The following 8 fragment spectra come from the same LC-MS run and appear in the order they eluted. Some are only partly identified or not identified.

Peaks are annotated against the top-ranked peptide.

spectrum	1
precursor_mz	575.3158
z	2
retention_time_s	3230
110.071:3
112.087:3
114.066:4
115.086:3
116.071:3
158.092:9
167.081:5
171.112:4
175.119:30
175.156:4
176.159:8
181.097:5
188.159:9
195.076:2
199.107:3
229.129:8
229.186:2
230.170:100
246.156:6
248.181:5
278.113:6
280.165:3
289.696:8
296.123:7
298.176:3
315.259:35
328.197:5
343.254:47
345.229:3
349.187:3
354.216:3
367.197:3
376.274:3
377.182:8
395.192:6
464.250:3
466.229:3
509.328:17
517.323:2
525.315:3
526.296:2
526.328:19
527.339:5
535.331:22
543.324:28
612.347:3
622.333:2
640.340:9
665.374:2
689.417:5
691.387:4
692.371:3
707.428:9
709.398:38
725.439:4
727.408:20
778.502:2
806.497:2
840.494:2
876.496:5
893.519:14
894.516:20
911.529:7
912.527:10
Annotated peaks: {"175.119": "y1 +R", "246.156": "y2 +A", "543.324": "y5 +PTV", "343.254": "b1 +[+229.1629]-L", "158.092": "y1-NH3", "229.129": "y2-NH3", "328.197": "y3-NH3", "525.315": "y5-H2O", "526.296": "y5-NH3", "612.347": "y6-H3PO4", "709.398": "y7-H3PO4", "509.328": "b3-H3PO4", "707.428": "b5-H3PO4", "806.497": "b6-H3PO4", "315.259": "a1", "526.328": "parent-H3PO4++", "171.112": "internal VA", "181.097": "internal PT-H2O", "199.107": "internal PT", "280.165": "internal PTV-H2O", "298.176": "internal PTV", "112.087": "imm. R-NH3", "230.170": "whole tag"}
Putative IDs: {"[+229.1629]-LPS[+79.9663]PTVAR": "99%"}
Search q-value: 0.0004

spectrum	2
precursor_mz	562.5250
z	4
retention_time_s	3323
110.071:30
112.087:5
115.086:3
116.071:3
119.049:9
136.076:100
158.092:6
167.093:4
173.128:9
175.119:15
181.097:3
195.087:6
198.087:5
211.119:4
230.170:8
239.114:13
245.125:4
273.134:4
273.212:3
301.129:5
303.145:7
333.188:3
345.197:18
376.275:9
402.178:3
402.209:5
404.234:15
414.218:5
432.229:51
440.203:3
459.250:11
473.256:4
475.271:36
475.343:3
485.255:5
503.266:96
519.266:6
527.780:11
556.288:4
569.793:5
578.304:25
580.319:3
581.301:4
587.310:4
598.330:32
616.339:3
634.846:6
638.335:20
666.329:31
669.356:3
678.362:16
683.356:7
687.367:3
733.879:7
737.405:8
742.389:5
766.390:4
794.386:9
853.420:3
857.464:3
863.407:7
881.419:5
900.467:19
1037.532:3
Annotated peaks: {"175.119": "y1 +R", "333.188": "y3 +AS", "345.197": "b1 +[+229.1629]-D", "432.229": "b2 +S", "503.266": "b3 +A", "666.329": "b4 +Y", "794.386": "b5 +Q", "881.419": "b6 +S", "158.092": "y1-NH3", "245.125": "y2-NH3", "402.209": "y4-H3PO4", "598.330": "y6-H3PO4", "459.250": "y8-H3PO4++", "527.780": "y9-H3PO4++", "578.304": "y10-H3PO4++", "634.846": "y11-H3PO4++", "678.362": "y12-H3PO4++", "742.389": "y13-H3PO4++", "414.218": "b2-H2O", "485.255": "b3-H2O", "863.407": "b6-H2O", "404.234": "a2", "475.271": "a3", "638.335": "a4", "766.390": "a5", "853.420": "a6", "211.119": "internal TH-CO", "239.114": "internal TH", "273.134": "internal HY-CO", "301.129": "internal HY", "402.178": "internal THY", "110.071": "imm. H", "112.087": "imm. R-NH3", "136.076": "imm. Y", "230.170": "whole tag"}
Putative IDs: {"[+229.1629]-DSAYQSITHYRPVS[+79.9663]ASR": "99%"}

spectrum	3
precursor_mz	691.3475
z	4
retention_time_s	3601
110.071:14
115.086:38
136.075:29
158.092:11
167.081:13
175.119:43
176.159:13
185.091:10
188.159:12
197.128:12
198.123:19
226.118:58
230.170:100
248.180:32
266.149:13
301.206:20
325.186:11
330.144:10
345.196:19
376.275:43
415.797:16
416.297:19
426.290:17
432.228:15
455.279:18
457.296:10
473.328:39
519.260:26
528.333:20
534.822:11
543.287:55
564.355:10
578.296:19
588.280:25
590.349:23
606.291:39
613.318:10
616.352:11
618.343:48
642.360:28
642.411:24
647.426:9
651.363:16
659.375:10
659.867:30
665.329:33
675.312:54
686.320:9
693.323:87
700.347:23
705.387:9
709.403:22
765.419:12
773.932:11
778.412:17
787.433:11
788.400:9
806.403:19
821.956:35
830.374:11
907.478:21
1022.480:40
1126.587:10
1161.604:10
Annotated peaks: {"175.119": "y1 +R", "543.287": "y5", "345.196": "b1 +[+229.1629]-D", "432.228": "b2 +S", "519.260": "b3 +S", "606.291": "b4 +S", "693.323": "b5 +S", "806.403": "b6 +L", "1022.480": "b8 +TD", "158.092": "y1-NH3", "534.822": "y8-H3PO4++", "616.352": "y9-H3PO4++", "659.867": "y10-H3PO4++", "700.347": "y10-NH3++", "709.403": "y11-H3PO4++", "821.956": "y13-H3PO4++", "588.280": "b4-H2O", "675.312": "b5-H2O", "788.400": "b6-H2O", "578.296": "a4", "665.329": "a5", "778.412": "a6", "198.123": "internal PQ-CO", "226.118": "internal PQ", "325.186": "internal PQV", "136.075": "imm. Y", "230.170": "whole tag"}
Putative IDs: {"[+229.1629]-DSSSSLTDPQVSYVK[+229.1629]S[+79.9663]PAAER": "98%"}

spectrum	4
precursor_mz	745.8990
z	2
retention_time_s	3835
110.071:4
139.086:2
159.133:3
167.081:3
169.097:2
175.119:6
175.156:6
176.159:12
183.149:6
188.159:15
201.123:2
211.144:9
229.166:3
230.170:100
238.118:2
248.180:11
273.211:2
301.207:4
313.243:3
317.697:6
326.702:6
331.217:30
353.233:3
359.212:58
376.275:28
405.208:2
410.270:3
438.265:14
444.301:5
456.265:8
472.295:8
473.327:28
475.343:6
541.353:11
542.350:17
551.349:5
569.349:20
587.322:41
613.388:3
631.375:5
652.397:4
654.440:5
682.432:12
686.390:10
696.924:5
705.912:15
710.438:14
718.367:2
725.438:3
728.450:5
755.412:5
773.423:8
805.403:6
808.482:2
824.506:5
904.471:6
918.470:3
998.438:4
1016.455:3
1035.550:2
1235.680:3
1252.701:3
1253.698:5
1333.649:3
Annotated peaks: {"376.275": "y1 +K[+229.1629]", "475.343": "y2 +V", "718.367": "y3 +Y[+79.9663]", "805.403": "y4 +S", "904.471": "y5 +V", "359.212": "b1 +[+229.1629]-E", "472.295": "b2 +I", "587.322": "b3 +D", "686.390": "b4 +V", "773.423": "b5 +S", "1016.455": "b6 +Y[+79.9663]", "755.412": "b5-H2O", "998.438": "b6-H2O", "331.217": "a1", "444.301": "a2", "230.170": "whole tag"}
Putative IDs: {"[+229.1629]-EIDVSY[+79.9663]VK[+229.1629]": "99%"}
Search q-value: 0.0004

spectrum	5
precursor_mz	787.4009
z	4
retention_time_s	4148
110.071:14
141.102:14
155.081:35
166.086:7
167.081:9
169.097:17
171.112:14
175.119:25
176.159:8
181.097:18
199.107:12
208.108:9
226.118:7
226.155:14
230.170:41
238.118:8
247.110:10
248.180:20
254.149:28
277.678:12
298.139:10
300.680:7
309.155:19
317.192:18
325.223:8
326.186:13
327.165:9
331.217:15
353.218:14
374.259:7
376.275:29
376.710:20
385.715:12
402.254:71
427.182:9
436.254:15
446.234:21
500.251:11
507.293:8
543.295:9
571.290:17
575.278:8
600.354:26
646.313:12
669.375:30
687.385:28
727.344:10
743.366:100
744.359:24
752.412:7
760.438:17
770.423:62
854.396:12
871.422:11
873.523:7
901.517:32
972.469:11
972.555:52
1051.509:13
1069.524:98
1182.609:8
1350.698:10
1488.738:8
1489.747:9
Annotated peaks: {"175.119": "y1 +R", "317.192": "y3 +AA", "446.234": "y4 +E", "575.278": "y5 +E", "646.313": "y6 +A", "743.366": "y7 +P", "871.422": "y8 +Q", "972.469": "y9 +T", "1069.524": "y10 +P", "1182.609": "y11 +L", "1350.698": "y13 +PA", "331.217": "b1 +[+229.1629]-T", "402.254": "b2 +A", "600.354": "b4 +PT", "687.385": "b5 +S", "901.517": "b7 +TI", "972.555": "b8 +A", "854.396": "y8-NH3", "1051.509": "y10-H2O", "669.375": "b5-H2O", "770.423": "b6-H2O", "374.259": "a2", "873.523": "a7", "141.102": "internal AP-CO", "155.081": "internal PG", "169.097": "internal AP", "171.112": "internal PT-CO", "181.097": "internal PT-H2O", "199.107": "internal PT", "226.118": "internal QP", "247.110": "internal VM[+15.9949]", "254.149": "internal PGV", "298.139": "internal PAE", "309.155": "internal PTQ-H2O", "327.165": "internal PTQ", "353.218": "internal PGVV", "427.182": "internal PAEE", "500.251": "internal PGVVM[+15.9949]", "571.290": "internal PGVVM[+15.9949]A", "230.170": "whole tag"}
Putative IDs: {"[+229.1629]-TAPTSTIAPGVVM[+15.9949]ASS[+79.9663]PALPTQPAEEAAR": "70%", "[+229.1629]-TAPTSTIAPGVVM[+15.9949]AS[+79.9663]SPALPTQPAEEAAR": "20%"}
Same sequence; the site is what is uncertain.

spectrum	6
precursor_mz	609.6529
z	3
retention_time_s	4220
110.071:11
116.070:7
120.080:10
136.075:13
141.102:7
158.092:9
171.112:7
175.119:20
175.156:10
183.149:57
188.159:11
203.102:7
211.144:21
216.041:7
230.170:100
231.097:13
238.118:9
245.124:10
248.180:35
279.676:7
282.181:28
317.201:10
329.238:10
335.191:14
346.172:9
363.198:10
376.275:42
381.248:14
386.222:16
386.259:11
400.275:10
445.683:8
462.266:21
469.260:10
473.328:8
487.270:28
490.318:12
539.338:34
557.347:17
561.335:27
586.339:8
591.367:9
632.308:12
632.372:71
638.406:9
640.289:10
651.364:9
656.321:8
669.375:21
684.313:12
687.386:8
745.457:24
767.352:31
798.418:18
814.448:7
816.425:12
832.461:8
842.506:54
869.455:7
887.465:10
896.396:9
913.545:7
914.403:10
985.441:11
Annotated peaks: {"175.119": "y1 +R", "363.198": "y3 +TS", "462.266": "y4 +V", "561.335": "y5 +V", "632.372": "y6 +A", "745.457": "y7 +I", "842.506": "y8 +P", "913.545": "y9 +A", "317.201": "b1 +[+229.1629]-S", "684.313": "b4 +S[+79.9663]TV", "914.403": "b6 +TE", "985.441": "b7 +A", "158.092": "y1-NH3", "245.124": "y2-NH3", "346.172": "y3-NH3", "386.222": "b2-H3PO4", "487.270": "b3-H3PO4", "586.339": "b4-H3PO4", "687.386": "b5-H3PO4", "767.352": "b5-H2O", "816.425": "b6-H3PO4", "896.396": "b6-H2O", "887.465": "b7-H3PO4", "656.321": "a4", "282.181": "internal API", "381.248": "internal PIAV", "230.170": "whole tag"}
Putative IDs: {"[+229.1629]-SS[+79.9663]TVTEAPIAVVTSR": "80%", "[+229.1629]-SST[+79.9663]VTEAPIAVVTSR": "15%"}
Same sequence; the site is what is uncertain.

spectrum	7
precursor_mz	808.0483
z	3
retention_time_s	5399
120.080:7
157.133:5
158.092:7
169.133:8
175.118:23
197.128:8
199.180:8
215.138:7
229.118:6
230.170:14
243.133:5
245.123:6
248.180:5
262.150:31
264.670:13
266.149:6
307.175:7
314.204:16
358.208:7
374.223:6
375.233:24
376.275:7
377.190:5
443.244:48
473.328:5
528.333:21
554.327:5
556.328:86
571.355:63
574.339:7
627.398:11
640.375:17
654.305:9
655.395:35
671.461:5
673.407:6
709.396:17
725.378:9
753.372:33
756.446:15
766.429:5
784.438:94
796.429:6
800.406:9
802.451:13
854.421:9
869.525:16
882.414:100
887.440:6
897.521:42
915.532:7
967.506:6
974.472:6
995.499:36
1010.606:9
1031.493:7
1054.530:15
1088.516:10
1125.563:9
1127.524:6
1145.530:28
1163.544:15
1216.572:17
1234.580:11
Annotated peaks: {"175.118": "y1 +R", "262.150": "y2 +S", "375.233": "y3 +L", "571.355": "y5 +PV", "374.223": "b2 +[+229.1629]-SG", "654.305": "b4 +S[+79.9663]I", "753.372": "b5 +V", "882.414": "b6 +E", "995.499": "b7 +L", "158.092": "y1-NH3", "245.123": "y2-NH3", "358.208": "y3-NH3", "554.327": "y5-NH3", "640.375": "y6-H3PO4", "800.406": "y7-H3PO4", "887.440": "y8-H3PO4", "974.472": "y9-H3PO4", "1031.493": "y10-H3PO4", "1088.516": "y11-H3PO4", "1145.530": "y12-H3PO4", "1216.572": "y13-H3PO4", "443.244": "b3-H3PO4", "556.328": "b4-H3PO4", "655.395": "b5-H3PO4", "784.438": "b6-H3PO4", "897.521": "b7-H3PO4", "1010.606": "b8-H3PO4", "725.378": "a5", "854.421": "a6", "967.506": "a7", "169.133": "internal PV-CO", "197.128": "internal PV", "215.138": "internal EL-CO", "229.118": "internal VE", "243.133": "internal EL", "230.170": "whole tag"}
Putative IDs: {"[+229.1629]-SGS[+79.9663]IVELIAGGGSSC[+57.0215]S[+79.9663]PVLSR": "95%"}

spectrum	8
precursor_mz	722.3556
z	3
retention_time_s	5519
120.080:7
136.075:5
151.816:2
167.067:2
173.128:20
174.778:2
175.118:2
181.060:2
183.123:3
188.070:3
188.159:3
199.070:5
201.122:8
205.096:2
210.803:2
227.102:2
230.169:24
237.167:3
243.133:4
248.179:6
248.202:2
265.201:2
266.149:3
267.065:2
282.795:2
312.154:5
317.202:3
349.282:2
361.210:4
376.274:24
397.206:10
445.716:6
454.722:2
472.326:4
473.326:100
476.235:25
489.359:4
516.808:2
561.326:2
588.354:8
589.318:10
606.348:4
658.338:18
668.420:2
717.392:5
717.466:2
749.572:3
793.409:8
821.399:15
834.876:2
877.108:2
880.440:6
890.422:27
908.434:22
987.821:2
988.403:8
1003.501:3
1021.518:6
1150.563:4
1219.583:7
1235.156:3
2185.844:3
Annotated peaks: {"376.274": "y1 +K[+229.1629]", "473.326": "y2 +P", "237.167": "y2++", "588.354": "y3 +D", "717.392": "y4 +E", "361.210": "b1 +[+229.1629]-M", "476.235": "b2 +D", "589.318": "b3 +L", "658.338": "b4-H3PO4", "821.399": "b5-H3PO4", "908.434": "b6-H3PO4", "988.403": "b6-H2O", "1021.518": "b7-H3PO4", "1150.563": "b8-H3PO4", "561.326": "a3", "173.128": "internal SL-CO", "201.122": "internal SL", "243.133": "internal LE", "136.075": "imm. Y", "230.169": "whole tag"}
Putative IDs: {"[+229.1629]-MDLS[+79.9663]YSLESIEDPK[+229.1629]": "95%"}
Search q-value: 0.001

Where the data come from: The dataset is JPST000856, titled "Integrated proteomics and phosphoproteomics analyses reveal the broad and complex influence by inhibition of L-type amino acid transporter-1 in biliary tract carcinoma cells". Sampled organism(s): Homo sapiens. Recorded for this sample: strain: KKU-213; material: biliary tract cancer cells; extract: IMAC phosphopeptide enrichment. Enzymatic digestion was performed using trypsin. Run on Q Exactive.